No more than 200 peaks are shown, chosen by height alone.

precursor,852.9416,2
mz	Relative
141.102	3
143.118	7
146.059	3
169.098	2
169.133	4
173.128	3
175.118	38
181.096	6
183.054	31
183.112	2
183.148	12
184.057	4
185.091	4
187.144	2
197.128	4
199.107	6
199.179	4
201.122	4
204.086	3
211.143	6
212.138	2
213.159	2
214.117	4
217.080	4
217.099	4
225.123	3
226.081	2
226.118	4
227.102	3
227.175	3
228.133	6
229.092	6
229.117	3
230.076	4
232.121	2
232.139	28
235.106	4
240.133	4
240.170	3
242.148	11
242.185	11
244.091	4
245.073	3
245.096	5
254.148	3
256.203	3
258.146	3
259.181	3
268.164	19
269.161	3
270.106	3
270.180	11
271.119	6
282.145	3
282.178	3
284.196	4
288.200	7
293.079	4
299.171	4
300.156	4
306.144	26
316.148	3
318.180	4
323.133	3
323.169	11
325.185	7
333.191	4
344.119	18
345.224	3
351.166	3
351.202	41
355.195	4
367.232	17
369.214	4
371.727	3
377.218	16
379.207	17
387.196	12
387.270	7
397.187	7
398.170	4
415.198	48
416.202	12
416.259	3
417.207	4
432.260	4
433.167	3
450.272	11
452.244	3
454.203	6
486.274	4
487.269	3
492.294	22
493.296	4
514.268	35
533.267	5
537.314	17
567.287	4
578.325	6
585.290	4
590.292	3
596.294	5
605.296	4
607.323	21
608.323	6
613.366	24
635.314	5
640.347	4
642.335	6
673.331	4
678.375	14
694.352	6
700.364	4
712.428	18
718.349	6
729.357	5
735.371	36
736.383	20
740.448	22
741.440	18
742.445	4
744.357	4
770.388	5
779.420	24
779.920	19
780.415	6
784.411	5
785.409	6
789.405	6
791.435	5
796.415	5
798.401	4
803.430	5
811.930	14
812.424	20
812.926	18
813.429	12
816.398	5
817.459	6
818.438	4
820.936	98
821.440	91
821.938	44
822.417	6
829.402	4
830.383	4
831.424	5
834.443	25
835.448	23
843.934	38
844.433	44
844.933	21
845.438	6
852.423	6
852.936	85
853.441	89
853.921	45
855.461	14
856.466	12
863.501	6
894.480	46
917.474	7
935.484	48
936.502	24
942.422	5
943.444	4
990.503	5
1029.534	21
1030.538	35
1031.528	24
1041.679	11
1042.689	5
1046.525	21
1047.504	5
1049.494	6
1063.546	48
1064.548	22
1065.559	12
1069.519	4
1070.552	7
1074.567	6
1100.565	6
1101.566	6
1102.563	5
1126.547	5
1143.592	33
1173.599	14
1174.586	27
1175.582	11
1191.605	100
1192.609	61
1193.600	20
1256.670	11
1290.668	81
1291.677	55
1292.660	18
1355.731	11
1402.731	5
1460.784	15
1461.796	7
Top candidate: M[Oxidation]PK[Acetyl]VQQTVQDLFGR
Conf.: 0.80
Next best: [Acetyl]-M[Oxidation]PKVQQTVQDLFGR (0.20)
The fragments leave the site open.
Species: Homo sapiens
Assignments for the first candidate: 1191.605 y10, 820.936 precursor-CH4SO++, 821.440 precursor-CH4SO++ isotope, 853.441 precursor++ isotope, 852.936 precursor++, 1290.668 y11, 1192.609 y10 isotope, 1291.677 y11 isotope, 415.198 b3, 935.484 y8, 1063.546 y9, 844.433 precursor-NH3++, 821.938 precursor-CH4SO++ 2nd isotope, 351.202 b3-CH4SO, 843.934 precursor-H2O++, 175.118 y1, 735.371 y6, 514.268 b4, 232.139 y2, 1174.586 y10-NH3, 834.443 y7, 779.420 y13++, 835.448 y7 isotope, 1064.548 y9 isotope, 492.294 y4, 844.933 precursor-NH3++ isotope, 1046.525 y9-NH3, 607.323 y5, 779.920 y13++ isotope, 268.164 int PK[Acetyl], 379.207 y3, 367.232 int PK[Acetyl]V, 1460.784 y12, 1173.599 y10-H2O, 416.202 b3 isotope, 1065.559 y9 2nd isotope, 270.180 int K[Acetyl]V, 242.185 int K[Acetyl]V-CO, 1175.582 y10-NH3 isotope, 450.272 b4-CH4SO, 1461.796 y12 isotope, 917.474 y8-H2O, 397.187 b3-H2O, 143.118 immonium K(ac), 181.096 b2-CH4SO, 718.349 y6-NH3, 780.415 y13++ 2nd isotope, 608.323 y5 isotope, 228.133 int VQ, 845.438 precursor-NH3++ 2nd isotope, 642.335 b5, 578.325 b5-CH4SO, 770.388 b6, 245.096 b2, 201.122 int TV, 217.099 a2, 493.296 y4 isotope, 486.274 a4, 318.180 int LFG, 398.170 b3-NH3, 417.207 b3 2nd isotope, 244.091 int QD, 590.292 y5-NH3, 229.117 int DL, 240.170 int PK[Acetyl]-CO, 173.128 int TV-CO, 183.112 int TV-H2O

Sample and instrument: The sample was sourced from Homo sapiens. Sample details: run type: fraction series; strain: Jurkat; material: cell lysate; extract: ubiquitinated peptides (COFRADIC enrichment); method: Q Exactive. Proteolytic enzyme: trypsin. Ion dissociation was performed by HCD.